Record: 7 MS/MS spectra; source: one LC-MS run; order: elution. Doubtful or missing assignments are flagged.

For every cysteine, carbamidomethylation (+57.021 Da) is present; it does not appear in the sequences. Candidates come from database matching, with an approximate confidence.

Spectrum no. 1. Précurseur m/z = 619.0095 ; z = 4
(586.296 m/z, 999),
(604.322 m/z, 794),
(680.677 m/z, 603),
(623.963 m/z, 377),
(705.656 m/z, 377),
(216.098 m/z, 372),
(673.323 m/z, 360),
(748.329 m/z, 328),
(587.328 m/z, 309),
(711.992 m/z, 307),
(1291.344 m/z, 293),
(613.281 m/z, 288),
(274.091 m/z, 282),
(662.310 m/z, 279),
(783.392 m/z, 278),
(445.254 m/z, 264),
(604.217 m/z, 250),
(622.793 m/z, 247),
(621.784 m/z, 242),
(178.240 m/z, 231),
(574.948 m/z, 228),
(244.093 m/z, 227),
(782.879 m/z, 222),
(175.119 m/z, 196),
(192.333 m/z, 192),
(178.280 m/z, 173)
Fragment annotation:
- y1, 175.119
- a2, 216.098
- b2, 244.093
- y4, 445.254
- y6, 587.328
- y11²⁺, 604.322
- y15-H3PO4²⁺, 782.879
Sequence: NEEDEGHSNSS(ph)PRHTEAAAAQR (prob. 0.75) or NEEDEGHS(ph)NSSPRHTEAAAAQR (prob. 0.05) or NEEDEGHSNS(ph)SPRHTEAAAAQR (prob. 0.05)
Too few site-determining ions to place the modification firmly.
Organism: Mus musculus

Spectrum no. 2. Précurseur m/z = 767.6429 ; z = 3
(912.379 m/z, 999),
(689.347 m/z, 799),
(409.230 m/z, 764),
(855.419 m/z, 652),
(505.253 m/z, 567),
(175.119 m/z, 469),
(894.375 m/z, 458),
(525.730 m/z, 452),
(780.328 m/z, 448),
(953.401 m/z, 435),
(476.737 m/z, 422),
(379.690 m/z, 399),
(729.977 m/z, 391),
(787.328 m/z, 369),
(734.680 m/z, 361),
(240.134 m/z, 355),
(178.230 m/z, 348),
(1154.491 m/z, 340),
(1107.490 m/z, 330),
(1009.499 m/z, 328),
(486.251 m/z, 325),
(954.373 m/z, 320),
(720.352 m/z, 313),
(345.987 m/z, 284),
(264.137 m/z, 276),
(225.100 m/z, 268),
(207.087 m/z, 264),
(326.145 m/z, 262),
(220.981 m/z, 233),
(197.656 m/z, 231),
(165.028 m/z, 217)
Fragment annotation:
- y1, 175.119
- b2-H2O, 207.087
- b2, 225.100
- b3, 326.145
- y3, 409.230
- y9-H3PO4²⁺, 525.730
- y6-H3PO4, 689.347
- b8-H2O, 780.328
- y6, 787.328
- b9-H2O, 894.375
- b9, 912.379
- y8-H3PO4, 953.401
Sequence: HSTPSNSSNPSGPPS(ph)PNS(ph)PHR (prob. 0.90)
Theoretical neutral mass: 2299.9009 Da; Bond coverage: 6 of 20; Organism: Mus musculus

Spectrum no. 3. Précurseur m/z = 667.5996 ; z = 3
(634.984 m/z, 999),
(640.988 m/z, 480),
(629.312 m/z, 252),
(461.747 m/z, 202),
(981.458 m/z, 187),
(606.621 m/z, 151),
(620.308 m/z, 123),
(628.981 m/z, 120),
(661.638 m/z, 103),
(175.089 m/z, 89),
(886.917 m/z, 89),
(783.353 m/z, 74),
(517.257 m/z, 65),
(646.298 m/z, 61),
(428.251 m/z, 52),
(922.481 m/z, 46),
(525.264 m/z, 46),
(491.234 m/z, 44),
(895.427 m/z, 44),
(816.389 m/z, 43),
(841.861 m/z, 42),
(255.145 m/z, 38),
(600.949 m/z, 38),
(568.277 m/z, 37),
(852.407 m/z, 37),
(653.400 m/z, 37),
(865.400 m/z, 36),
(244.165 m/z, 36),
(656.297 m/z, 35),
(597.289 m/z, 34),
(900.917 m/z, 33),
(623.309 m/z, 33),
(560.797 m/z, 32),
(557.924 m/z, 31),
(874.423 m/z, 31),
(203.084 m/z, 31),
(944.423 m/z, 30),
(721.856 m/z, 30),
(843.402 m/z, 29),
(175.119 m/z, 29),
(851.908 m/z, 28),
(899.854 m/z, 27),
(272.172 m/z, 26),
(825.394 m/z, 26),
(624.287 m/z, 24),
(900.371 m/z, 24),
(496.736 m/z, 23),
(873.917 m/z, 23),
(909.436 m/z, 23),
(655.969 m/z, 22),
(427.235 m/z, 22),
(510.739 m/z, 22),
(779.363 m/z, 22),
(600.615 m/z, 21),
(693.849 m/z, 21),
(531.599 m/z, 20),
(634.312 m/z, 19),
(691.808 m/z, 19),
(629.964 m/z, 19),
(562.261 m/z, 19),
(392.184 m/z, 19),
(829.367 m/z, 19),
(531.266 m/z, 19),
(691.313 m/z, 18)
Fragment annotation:
- a2, 175.089
- b2, 203.084
- y2, 244.165
- y4, 428.251
- y10²⁺, 562.261
- y6, 653.400
- y13²⁺, 691.808
- y17²⁺, 899.854
Sequence: AMGDEDSGDSDTS(ph)PKPSPK (prob. 0.55) or AMGDEDSGDS(ph)DTSPKPSPK (prob. 0.20) or AMGDEDSGDSDT(ph)SPKPSPK (prob. 0.10)
Too few site-determining ions to place the modification firmly.
Organism: Mus musculus

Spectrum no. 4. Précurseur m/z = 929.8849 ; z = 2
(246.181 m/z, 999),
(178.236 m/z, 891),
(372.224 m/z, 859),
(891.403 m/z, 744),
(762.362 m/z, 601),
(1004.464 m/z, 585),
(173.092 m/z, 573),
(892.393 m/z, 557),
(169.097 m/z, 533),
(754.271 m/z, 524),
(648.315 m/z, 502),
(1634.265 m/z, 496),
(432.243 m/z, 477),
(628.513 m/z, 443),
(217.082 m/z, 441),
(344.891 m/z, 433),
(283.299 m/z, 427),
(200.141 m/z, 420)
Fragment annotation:
- b2-H3PO4, 169.097
- y2, 246.181
- y4, 432.243
- y6, 648.315
- y7, 762.362
- y8, 891.403
Sequence: VS(ph)EEDQSLENSEADVK (prob. 0.60) or VSEEDQS(ph)LENSEADVK (prob. 0.25)
Too few site-determining ions to place the modification firmly.
Organism: Mus musculus

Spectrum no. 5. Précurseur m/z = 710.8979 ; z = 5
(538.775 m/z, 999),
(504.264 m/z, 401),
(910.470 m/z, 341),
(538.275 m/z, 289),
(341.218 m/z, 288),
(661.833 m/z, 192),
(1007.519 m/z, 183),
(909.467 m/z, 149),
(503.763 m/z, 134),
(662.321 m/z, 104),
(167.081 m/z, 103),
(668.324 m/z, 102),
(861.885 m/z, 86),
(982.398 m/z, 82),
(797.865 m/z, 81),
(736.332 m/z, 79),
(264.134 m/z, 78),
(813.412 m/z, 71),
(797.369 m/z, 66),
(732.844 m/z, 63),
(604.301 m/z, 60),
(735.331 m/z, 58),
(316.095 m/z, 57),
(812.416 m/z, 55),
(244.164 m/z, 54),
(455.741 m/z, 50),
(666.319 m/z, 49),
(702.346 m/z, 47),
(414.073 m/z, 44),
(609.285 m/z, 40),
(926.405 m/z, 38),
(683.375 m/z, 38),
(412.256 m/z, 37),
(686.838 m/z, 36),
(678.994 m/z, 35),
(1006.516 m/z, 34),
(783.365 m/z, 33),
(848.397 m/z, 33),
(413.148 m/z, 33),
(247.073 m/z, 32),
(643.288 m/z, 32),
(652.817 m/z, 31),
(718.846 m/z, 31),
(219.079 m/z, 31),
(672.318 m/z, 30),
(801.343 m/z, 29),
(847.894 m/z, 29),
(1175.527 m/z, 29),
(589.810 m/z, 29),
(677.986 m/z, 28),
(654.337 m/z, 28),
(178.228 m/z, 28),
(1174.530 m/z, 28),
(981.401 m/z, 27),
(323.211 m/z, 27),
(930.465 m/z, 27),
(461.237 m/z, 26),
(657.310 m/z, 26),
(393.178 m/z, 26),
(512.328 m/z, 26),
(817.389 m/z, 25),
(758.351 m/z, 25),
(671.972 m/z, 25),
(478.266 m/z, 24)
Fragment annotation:
- y4-NH3, 461.237
- y4, 478.266
- y11-H2O²⁺, 643.288
- b10²⁺, 668.324
- b11²⁺, 732.844
- b12²⁺, 797.369
- b12²⁺+i, 797.865
- y14-H3PO4²⁺, 801.343
- y7, 817.389
- b13²⁺, 861.885
- b14²⁺, 926.405
- y8, 930.465
- y10, 1174.530
- y10+i, 1175.527
Sequence: RHEEQQRELEEEEENS(ph)DEDELDSHTMVK (prob. 0.90)
Theoretical neutral mass: 3549.4475 Da; Bond coverage: 9 of 27; Organism: Mus musculus

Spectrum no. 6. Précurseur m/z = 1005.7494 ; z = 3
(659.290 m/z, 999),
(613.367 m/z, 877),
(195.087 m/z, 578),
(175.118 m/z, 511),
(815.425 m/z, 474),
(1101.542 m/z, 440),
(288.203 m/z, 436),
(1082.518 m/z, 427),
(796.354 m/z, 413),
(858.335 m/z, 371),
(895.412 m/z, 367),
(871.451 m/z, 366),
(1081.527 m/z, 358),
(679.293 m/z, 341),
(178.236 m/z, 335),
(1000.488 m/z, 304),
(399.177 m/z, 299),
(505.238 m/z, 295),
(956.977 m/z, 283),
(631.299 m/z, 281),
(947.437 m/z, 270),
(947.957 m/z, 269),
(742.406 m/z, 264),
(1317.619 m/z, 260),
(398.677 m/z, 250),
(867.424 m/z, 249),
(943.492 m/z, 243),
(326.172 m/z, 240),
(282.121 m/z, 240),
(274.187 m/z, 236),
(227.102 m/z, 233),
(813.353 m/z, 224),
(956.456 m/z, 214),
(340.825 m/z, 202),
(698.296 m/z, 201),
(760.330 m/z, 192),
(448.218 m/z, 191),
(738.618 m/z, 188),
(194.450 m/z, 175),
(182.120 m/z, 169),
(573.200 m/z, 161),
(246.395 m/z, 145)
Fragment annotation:
- y1, 175.118
- int EP, 227.102
- y2, 288.203
- int EPV, 326.172
- b6²⁺, 398.677
- b7²⁺, 448.218
- b8²⁺, 505.238
- y5, 613.367
- a5, 631.299
- b5, 659.290
- y6, 742.406
- b6, 796.354
- b14-H3PO4²⁺, 858.335
- a7, 867.424
- y7, 871.451
- b7, 895.412
- y8, 1000.488
- y9, 1101.542
- y11, 1317.619
Sequence: SDRYHHVNS(ph)YDEDDTTEEEPVEIR (prob. 0.95)
Theoretical neutral mass: 3014.2203 Da; Bond coverage: 12 of 23; Organism: Mus musculus

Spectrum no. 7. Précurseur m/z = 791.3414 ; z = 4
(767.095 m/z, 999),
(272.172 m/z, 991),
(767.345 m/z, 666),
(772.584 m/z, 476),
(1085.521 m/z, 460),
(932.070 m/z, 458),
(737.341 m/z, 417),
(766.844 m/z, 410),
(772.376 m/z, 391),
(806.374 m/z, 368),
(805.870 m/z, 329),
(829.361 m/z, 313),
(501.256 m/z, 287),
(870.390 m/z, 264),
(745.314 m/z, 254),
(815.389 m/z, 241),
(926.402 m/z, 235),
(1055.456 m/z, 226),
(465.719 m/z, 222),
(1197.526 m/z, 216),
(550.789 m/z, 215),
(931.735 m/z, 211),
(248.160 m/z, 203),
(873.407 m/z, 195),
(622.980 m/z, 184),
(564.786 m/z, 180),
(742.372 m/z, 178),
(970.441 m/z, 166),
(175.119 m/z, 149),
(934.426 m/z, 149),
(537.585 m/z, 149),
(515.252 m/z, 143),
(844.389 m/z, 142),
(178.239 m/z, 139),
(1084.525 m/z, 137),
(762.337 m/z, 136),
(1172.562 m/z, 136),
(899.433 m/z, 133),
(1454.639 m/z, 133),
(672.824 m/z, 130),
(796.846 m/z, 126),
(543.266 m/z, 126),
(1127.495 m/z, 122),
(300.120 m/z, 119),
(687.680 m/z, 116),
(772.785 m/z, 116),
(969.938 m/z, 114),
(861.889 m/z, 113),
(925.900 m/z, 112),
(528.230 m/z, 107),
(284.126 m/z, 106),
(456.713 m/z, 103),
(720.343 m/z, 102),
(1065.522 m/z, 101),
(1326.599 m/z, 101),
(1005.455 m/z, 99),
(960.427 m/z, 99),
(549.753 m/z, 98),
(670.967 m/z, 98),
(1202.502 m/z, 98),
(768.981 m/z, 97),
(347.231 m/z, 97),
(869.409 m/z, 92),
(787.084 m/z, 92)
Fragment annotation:
- y1, 175.119
- y2, 272.172
- int GPE, 284.126
- b10²⁺, 528.230
- y13-H3PO4²⁺, 737.341
- precursor-H3PO4⁴⁺, 766.844
- precursor-H3PO4⁴⁺+i, 767.095
- precursor-H3PO4⁴⁺+2i, 767.345
- precursor-NH3⁴⁺, 787.084
- y14-H3PO4²⁺, 805.870
- y14-H3PO4²⁺+i, 806.374
- b8, 829.361
- y7-H3PO4, 844.389
- y15-H3PO4²⁺, 870.390
- b9, 926.402
- y16-H3PO4²⁺, 934.426
- y17-H3PO4²⁺, 969.938
- y17-H3PO4²⁺+i, 970.441
- y18-H3PO4²⁺, 1005.455
- b10, 1055.456
- b12, 1197.526
- b14, 1454.639
Sequence: GEGGREWGPEAAQEHGEATRDWTSES(ph)PR (prob. 0.80) or GEGGREWGPEAAQEHGEATRDWTS(ph)ESPR (prob. 0.05)
Too few site-determining ions to place the modification firmly.
Organism: Mus musculus

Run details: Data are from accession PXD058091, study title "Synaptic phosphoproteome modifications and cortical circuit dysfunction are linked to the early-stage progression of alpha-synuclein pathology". The biological source of the sample is Mus musculus. Experimental condition: strain: C57; material: sensorimotor cortex homogenate; treatment: alpha-synuclein preformed fibrils; time: 3 months post-injection; extract: phosphopeptide enrichment (PolyMAC). Cleavage enzyme: trypsin. MS instrument: Orbitrap Fusion Lumos | fragmentation: HCD.